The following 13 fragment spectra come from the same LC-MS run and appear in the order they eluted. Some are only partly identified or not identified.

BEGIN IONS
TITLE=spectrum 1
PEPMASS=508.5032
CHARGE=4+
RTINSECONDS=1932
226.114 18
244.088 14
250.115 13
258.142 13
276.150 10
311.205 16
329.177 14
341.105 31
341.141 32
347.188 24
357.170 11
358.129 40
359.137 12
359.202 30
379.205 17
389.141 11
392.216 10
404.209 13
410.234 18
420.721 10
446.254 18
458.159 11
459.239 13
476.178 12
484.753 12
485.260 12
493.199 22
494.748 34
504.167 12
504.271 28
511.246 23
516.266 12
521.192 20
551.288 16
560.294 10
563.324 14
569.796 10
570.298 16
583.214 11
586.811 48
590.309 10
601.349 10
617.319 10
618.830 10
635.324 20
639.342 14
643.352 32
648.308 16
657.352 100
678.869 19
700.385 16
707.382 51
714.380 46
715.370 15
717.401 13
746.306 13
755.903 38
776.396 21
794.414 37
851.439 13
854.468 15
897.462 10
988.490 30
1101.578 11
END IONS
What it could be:
1. DQNYPGAIAIH(cam)HPNVAEK (tentative)
2. DQNYPGAIAIHH(cam)PNVAEK (speculative)
Peak identities for the leading candidate:
- y6, 657.352
- y13^2, 707.382
- y10^2, 586.811
- b3, 358.129
- y14^2, 755.903
- y7, 794.414
- y8^2, 494.748
- y11^2, 643.352
- b3-17, 341.105
- y8, 988.490
- y14^3, 504.271
- y3, 347.188
- PNVAE internal, 511.246
- a4, 493.199
- y7-18, 776.396
- b4, 521.192
- y12^2, 678.869
- PGAIA internal, 410.234
- y4, 446.254
- AIH(cam) internal, 379.205
- y9^2, 551.288
- y6^2, 329.177
- b2, 244.088
- y17^3, 639.342
- b7, 746.306
- y2-18, 258.142
- b4-17, 504.167
- AIH(cam)H internal, 516.266
- y9, 1101.578
- y5, 560.294
- y2, 276.150

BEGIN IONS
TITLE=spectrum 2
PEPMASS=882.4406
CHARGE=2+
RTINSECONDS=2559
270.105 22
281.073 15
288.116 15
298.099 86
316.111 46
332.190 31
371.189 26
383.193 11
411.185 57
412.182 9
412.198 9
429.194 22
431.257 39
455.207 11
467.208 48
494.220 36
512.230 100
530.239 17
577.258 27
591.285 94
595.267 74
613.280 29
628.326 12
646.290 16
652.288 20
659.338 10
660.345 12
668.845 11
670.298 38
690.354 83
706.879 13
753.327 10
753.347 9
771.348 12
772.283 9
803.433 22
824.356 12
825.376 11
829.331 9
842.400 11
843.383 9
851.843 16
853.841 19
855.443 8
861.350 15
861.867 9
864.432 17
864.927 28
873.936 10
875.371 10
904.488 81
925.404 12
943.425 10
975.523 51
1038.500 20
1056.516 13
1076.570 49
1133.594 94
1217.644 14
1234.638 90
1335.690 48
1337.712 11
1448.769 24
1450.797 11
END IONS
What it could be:
1. (cam)-EELTTGTATIVC(cam)VANK (tentative)
2. EE(cam)LTTGTATIVC(cam)VANK (speculative)
3. E(cam)ELTTGTATIVC(cam)VANK (speculative)
Peak identities for the leading candidate:
- b4-18, 512.230
- y11, 1133.594
- y5, 591.285
- y12, 1234.638
- b2-18, 298.099
- y6, 690.354
- y8, 904.488
- b3-18, 411.185
- y9, 975.523
- y10, 1076.570
- y13, 1335.690
- b2, 316.111
- y4, 431.257
- b6-18, 670.298
- y3, 332.190
- b5-18, 613.280
- y14, 1448.769
- y7, 803.433
- b3, 429.194
- b4, 530.239
- a2, 288.116
- b10-18, 1056.516
- b7-18, 771.348
- precursor-17^2, 873.936
- y13-18^2, 659.338
- b9-18, 943.425

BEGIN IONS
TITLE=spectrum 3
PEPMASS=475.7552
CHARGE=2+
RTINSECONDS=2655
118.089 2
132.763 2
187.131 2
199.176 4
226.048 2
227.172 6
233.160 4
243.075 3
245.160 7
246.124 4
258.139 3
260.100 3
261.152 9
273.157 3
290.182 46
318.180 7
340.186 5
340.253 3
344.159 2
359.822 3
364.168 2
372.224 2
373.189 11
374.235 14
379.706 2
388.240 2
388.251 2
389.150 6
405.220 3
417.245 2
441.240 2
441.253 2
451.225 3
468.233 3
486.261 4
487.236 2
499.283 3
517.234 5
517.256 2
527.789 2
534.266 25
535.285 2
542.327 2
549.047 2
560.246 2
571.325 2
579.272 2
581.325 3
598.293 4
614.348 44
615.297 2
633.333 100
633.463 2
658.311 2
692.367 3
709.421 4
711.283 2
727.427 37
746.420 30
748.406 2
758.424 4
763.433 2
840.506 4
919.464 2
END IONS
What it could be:
1. (cam)-FIVC(cam)LNK (good)
Mass error: -10.2 ppm | Residues the ladder does not order: N6-K7
Peak identities:
- y5, 633.333
- a2, 290.182
- y6, 746.420
- y4, 534.266
- y3, 374.235
- IVC(cam) internal, 373.189
- y2, 261.152
- b2, 318.180
- y4-17, 517.234
- b3, 417.245

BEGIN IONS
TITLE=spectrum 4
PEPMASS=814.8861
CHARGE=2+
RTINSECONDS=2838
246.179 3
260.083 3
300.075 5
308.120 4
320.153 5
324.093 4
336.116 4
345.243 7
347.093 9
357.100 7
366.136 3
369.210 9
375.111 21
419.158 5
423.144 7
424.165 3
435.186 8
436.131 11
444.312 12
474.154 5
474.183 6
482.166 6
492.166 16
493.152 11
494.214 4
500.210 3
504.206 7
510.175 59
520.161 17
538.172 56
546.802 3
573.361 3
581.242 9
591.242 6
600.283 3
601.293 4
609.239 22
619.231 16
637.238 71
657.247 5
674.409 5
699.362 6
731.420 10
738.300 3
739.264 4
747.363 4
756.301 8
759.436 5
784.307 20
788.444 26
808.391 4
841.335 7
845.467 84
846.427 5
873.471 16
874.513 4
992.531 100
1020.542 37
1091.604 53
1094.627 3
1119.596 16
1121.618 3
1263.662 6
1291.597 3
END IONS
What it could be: no peptide assigned

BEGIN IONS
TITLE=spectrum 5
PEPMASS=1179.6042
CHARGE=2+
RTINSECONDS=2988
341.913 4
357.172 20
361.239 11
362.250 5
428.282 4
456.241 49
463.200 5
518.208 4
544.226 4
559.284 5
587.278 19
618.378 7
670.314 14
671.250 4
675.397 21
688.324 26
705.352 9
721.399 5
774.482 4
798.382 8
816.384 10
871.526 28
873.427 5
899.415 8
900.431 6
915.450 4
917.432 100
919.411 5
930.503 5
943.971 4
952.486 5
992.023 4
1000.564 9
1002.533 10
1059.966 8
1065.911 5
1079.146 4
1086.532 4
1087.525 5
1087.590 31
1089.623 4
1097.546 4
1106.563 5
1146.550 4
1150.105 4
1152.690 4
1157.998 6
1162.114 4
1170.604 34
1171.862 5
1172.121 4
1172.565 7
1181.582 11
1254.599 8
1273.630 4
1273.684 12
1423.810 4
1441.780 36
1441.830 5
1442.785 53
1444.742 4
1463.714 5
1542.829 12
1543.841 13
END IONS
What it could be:
1. (cam)-ADIVMTQTPASVSEPVGGTVTIK (fair)
Peak identities:
- b8, 917.432
- y15 iso1, 1442.785
- b4, 456.241
- y15, 1441.780
- precursor-18^2, 1170.604
- y11, 1087.590
- y9, 871.526
- b6, 688.324
- y7, 675.397
- b3, 357.172
- b5, 587.278
- b6-18, 670.314
- y16 iso1, 1543.841
- y13, 1273.684
- y16, 1542.829
- y3, 361.239
- b7, 816.384
- y10, 1000.564
- b8-18, 899.415
- b7-18, 798.382
- b12-17, 1254.599
- y6, 618.378
- b11, 1172.565
- y22-18^2, 1106.563
- y15^2, 721.399
- a5, 559.284
- y8, 774.482

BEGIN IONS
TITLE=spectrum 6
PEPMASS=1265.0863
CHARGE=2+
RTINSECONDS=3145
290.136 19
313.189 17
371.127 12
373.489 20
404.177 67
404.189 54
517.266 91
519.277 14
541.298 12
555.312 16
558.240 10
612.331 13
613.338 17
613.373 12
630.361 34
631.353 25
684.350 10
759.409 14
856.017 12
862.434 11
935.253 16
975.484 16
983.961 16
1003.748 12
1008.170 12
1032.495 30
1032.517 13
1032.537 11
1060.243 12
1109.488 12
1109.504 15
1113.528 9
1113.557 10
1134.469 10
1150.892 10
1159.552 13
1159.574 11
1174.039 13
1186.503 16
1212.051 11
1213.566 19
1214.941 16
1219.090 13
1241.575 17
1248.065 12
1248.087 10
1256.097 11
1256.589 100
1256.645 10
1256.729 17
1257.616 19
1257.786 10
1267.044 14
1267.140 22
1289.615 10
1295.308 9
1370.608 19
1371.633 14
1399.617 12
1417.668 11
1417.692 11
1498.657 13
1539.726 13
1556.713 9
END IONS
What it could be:
1. IAQLEEELE(cam)EEQGNTELINDR (speculative)
2. IAQLEEE(cam)LEEEQGNTELINDR (speculative)
Peak identities for the leading candidate:
- precursor-17^2, 1256.589
- y4, 517.266
- y3, 404.189
- y5, 630.361
- b11, 1370.608
- b3, 313.189
- y5-17, 613.338
- b10, 1241.575
- b5, 555.312
- y6, 759.409
- y12-18, 1399.617
- precursor-18^2, 1256.097
- y12, 1417.668
- y10, 1159.574
- EELE(cam) internal, 558.240
- b6, 684.350

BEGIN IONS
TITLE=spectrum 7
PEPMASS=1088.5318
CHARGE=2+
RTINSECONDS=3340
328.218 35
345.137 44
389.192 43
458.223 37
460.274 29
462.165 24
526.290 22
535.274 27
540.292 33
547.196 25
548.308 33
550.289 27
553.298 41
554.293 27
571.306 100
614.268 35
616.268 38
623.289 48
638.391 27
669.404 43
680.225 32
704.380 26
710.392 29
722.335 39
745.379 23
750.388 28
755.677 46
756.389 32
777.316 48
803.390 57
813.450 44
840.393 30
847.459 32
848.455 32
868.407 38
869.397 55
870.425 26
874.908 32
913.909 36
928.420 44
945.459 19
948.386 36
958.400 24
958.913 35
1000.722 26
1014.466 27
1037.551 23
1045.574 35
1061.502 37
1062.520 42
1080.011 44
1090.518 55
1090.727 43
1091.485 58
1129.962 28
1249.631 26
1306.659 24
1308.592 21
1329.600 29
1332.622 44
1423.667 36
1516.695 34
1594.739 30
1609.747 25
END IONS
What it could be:
1. LLSQEPSN(deam)GISSDPTVFLDR (tentative)
Peak identities:
- b5, 571.306
- y15^2, 803.390
- SQE internal, 345.137
- precursor-17^2, 1080.011
- b5-18, 553.298
- LSQE internal, 458.223
- y7 iso1, 848.455
- y7, 847.459
- b13, 1329.600
- b5-17, 554.293
- y4, 550.289
- b8, 870.425
- y11, 1249.631
- b16-17, 1609.747
- y12, 1306.659
- y8-17, 945.459

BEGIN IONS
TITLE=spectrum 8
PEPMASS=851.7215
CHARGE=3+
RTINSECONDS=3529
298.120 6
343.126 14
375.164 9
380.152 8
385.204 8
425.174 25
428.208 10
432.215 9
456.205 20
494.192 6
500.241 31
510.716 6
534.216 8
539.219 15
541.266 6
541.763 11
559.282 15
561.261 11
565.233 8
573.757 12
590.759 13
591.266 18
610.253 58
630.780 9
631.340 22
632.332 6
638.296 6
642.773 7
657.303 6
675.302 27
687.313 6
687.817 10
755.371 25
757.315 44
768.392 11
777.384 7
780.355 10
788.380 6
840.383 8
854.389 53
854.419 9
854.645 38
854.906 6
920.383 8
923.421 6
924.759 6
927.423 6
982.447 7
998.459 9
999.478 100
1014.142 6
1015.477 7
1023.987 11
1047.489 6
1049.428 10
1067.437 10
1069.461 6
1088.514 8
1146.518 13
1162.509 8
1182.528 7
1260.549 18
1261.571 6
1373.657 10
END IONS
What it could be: none found

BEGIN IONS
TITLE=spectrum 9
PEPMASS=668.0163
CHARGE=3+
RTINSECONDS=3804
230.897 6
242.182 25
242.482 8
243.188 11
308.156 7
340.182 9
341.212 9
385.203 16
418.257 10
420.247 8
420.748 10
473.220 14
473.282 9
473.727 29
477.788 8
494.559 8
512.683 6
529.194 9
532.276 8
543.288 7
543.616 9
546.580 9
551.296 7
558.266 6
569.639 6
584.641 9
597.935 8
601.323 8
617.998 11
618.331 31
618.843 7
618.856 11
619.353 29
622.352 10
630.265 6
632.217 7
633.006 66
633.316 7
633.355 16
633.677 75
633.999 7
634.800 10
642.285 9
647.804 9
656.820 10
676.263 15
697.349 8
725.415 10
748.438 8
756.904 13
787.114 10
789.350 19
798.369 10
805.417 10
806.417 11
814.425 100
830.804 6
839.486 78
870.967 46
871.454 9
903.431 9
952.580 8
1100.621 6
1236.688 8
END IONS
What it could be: no peptide assigned

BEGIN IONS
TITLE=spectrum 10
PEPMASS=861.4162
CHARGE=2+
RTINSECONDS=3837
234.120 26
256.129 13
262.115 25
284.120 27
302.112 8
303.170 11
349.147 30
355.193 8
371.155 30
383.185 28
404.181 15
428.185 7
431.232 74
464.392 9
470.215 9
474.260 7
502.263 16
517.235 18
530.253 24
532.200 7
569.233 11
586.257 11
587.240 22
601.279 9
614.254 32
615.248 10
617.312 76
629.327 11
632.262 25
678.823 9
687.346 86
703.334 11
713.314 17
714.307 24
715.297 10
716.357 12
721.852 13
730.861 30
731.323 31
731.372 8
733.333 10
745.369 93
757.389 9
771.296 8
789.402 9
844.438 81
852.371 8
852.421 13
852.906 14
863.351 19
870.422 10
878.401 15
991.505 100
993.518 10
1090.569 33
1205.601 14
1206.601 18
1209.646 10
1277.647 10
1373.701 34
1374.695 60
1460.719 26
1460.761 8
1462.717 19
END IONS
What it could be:
1. (cam)-GFSPADVFVQWQQR (tentative)
Peak identities:
- y7, 991.505
- y5, 745.369
- y11^2, 687.346
- y6, 844.438
- y4, 617.312
- y3, 431.232
- y11, 1373.701
- y8, 1090.569
- b6-18, 614.254
- b7, 731.323
- SPAD internal, 371.155
- y12^2, 730.861
- b3, 349.147
- PAD internal, 284.120
- a2, 234.120
- y12, 1460.719
- b6, 632.262
- b2, 262.115
- PADVF internal, 530.253
- y9 iso1, 1206.601
- b5, 517.235
- b7-18, 713.314
- b8, 878.401
- precursor-17^2, 852.906
- y9, 1205.601
- SPA internal, 256.129
- y12-18^2, 721.852
- precursor-18^2, 852.421
- y2, 303.170
- a7, 703.334
- PADVFV internal, 629.327
- y11-17^2, 678.823
- b4-18, 428.185

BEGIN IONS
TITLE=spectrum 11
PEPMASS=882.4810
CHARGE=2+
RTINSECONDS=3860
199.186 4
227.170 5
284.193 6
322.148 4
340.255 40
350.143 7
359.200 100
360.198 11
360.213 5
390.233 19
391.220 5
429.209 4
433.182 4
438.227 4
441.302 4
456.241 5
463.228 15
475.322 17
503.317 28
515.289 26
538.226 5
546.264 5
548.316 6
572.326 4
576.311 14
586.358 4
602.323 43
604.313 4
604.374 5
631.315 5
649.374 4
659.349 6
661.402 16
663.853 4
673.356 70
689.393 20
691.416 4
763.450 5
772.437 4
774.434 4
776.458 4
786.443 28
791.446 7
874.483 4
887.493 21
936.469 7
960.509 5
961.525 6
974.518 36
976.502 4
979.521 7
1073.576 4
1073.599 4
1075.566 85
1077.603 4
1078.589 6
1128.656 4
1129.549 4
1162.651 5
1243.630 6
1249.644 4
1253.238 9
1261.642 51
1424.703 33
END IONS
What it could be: no confident match

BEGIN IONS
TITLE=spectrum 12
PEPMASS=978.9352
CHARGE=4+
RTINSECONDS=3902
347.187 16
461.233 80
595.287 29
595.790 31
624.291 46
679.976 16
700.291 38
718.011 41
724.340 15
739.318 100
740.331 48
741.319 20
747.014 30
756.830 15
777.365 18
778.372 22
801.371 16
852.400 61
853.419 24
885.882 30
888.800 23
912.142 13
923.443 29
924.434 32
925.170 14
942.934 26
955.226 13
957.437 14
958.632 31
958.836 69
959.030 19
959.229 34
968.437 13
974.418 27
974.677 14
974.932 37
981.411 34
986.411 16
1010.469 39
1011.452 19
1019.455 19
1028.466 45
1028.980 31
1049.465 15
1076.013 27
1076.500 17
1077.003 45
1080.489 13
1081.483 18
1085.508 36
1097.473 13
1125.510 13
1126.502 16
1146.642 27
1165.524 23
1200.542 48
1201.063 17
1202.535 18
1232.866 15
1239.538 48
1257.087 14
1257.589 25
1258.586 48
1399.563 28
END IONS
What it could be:
1. DDKPVNC(cam)HQYDGLVELATIC(cam)ALC(cam)NDSALDYNEAK via the M+1 peak (fair)
2. DDKPVN(deam)C(cam)HQYDGLVELATIC(cam)ALC(cam)NDSALDYNEAK (speculative)
Peak identities for the leading candidate:
- y6, 739.318
- y4, 461.233
- y7, 852.400
- b21^2, 1200.542
- y11, 1239.538
- y5, 624.291
- b18^2, 1028.466
- b19-17^2 iso1, 1077.003
- y9, 1010.469
- y12^2, 700.291
- precursor-17^4 iso2, 974.932
- b15^2, 885.882
- y8, 923.443
- y12, 1399.563
- b19-18^2, 1076.013
- precursor-17^4, 974.418
- b22^2 iso1, 1257.589
- b18-18^2, 1019.455
- b19-17^2, 1076.500
- y3, 347.187
- y13^2, 756.830
- b22^2, 1257.087
- precursor-17^4 iso1, 974.677
- y10, 1125.510

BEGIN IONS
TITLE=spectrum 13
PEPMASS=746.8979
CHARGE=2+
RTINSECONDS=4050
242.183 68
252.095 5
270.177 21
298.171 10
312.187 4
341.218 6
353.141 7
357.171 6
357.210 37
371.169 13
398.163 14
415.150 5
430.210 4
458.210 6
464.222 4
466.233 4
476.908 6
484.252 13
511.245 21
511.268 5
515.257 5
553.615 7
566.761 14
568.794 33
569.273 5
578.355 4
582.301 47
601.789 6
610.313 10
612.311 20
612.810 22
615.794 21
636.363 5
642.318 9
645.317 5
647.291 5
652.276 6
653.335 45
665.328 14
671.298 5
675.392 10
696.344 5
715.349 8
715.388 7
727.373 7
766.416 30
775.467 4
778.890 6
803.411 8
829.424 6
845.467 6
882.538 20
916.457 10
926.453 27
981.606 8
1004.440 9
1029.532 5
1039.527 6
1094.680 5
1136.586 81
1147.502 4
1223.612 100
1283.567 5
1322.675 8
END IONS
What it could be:
1. (cam)-LVSPLC(cam)LAPYFR (good)
Mass error: -6.4 ppm | Residues the ladder does not order: P9-R12
Peak identities:
- y10, 1223.612
- y9, 1136.586
- a2, 242.183
- y4, 582.301
- y5, 653.335
- b3, 357.210
- y9^2, 568.794
- y6, 766.416
- y7, 926.453
- y10^2 iso1, 612.810
- b2, 270.177
- y10^2, 612.311
- PLC(cam)L internal, 484.252
- PLC(cam) internal, 371.169
- SPL internal, 298.171
- y11, 1322.675
- b6, 727.373
- y8, 1039.527

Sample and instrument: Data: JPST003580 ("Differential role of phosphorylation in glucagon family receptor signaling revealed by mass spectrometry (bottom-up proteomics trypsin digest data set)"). Taxon: Homo sapiens. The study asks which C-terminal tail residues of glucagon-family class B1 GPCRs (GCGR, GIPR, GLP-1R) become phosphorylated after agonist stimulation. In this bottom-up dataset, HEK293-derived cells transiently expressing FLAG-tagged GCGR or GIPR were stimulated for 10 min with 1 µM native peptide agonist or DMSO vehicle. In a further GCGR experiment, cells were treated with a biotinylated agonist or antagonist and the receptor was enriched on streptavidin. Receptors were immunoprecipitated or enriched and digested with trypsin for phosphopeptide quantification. Recorded for this sample: strain: FreeStyle 293-F; material: cells; treatment: GIP (1-42); dose: 1 µM; time: 10 min. The digesting enzyme was trypsin.